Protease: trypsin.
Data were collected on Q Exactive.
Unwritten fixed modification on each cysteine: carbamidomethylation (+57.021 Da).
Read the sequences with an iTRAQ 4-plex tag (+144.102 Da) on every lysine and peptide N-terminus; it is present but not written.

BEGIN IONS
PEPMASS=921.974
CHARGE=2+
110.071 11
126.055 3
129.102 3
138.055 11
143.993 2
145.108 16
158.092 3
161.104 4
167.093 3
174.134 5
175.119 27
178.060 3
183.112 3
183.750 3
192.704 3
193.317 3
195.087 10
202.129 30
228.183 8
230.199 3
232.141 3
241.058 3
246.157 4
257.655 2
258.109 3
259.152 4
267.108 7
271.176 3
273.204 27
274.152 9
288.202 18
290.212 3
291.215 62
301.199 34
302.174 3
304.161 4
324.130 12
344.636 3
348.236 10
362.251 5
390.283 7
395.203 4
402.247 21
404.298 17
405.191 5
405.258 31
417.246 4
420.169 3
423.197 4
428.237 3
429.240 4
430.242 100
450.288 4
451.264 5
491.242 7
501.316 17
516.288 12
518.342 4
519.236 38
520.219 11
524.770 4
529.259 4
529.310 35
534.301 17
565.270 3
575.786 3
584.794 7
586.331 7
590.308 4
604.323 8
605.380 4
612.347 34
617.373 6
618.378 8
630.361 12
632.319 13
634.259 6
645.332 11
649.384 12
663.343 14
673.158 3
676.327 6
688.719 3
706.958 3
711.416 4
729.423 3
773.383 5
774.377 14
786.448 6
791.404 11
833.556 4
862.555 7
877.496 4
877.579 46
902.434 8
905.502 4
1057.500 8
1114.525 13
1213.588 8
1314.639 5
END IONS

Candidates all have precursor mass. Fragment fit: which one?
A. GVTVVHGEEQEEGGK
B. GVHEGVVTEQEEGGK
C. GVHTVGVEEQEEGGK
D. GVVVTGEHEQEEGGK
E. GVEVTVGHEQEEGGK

Option E. Number of matched b and y ions: 10 for A, 8 for B, 8 for C, 11 for D and 18 for E.

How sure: 99%
Matched peaks:
110.071 → immonium H
145.108 → cleaved tag
167.093 → internal-GH-CO
174.134 → a1
195.087 → internal-GH
202.129 → b1
258.109 → internal-EQ
267.108 → internal-HE
273.204 → a2
291.215 → y1
301.199 → b2
324.130 → internal-GHE
348.236 → y2
395.203 → internal-TVGH
402.247 → a3
405.258 → y3
423.197 → internal-VGHE
430.242 → b3
501.316 → a4
516.288 → y4-H2O
529.259 → y8++
529.310 → b4
534.301 → y4
612.347 → b5-H2O
630.361 → b5
645.332 → y5-H2O
663.343 → y5
711.416 → b6-H2O
729.423 → b6
774.377 → y6-NH3
786.448 → b7
791.404 → y6
902.434 → y7-H2O
905.502 → b8-H2O
1057.500 → y8
1114.525 → y9
1213.588 → y10
1314.639 → y11